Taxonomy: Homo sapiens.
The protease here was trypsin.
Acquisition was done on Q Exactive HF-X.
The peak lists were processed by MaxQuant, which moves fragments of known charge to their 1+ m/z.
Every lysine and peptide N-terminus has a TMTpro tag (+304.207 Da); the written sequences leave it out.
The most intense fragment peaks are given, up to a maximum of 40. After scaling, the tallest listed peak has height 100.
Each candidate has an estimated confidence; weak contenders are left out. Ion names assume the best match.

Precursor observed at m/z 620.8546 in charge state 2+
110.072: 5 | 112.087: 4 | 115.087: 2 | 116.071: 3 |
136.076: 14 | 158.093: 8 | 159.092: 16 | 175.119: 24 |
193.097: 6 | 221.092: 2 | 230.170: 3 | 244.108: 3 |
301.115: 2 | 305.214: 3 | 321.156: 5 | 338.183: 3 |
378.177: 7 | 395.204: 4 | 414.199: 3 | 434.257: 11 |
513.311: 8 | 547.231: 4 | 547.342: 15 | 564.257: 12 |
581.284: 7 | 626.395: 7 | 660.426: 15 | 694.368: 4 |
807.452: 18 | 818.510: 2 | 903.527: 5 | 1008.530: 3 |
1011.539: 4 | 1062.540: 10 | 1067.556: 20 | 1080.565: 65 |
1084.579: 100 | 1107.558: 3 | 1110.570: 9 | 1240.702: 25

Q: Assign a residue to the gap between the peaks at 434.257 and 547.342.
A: They sit 113.085 apart, and that matches leucine or isoleucine (L/I) (residue mass 113.084).

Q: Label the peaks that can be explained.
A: 175.119 (y1 +R) | 338.183 (y2 +Y) | 395.204 (y3 +G) | 581.284 (y4 +W) | 694.368 (y5 +L) | 807.452 (y6 +L) | 434.257 (b1 +E) | 547.342 (b2 +L) | 660.426 (b3 +L) | 903.527 (b5 +WG) | 158.093 (y1-NH3) | 321.156 (y2-NH3) | 378.177 (y3-NH3) | 564.257 (y4-NH3) | 1240.702 (parent) | 112.087 (immonium R-NH3) | 136.076 (immonium Y) | 159.092 (immonium W) | 305.214 (cleaved tag)

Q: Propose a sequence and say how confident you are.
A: ELLWGYR (fairly confident); else EILWGYR (doubtful)

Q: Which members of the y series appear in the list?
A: y1, y2, y3, y4, y5 and y6.

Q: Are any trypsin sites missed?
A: None present.

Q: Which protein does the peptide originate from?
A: Platelet glycoprotein 4 (CD36, P16671), residues 177 to 183; it is shared, with other genes numbering 1.

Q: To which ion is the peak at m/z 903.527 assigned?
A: The peak at m/z 903.527 is b5: the first 5 residues (ELLWG), charge 1+.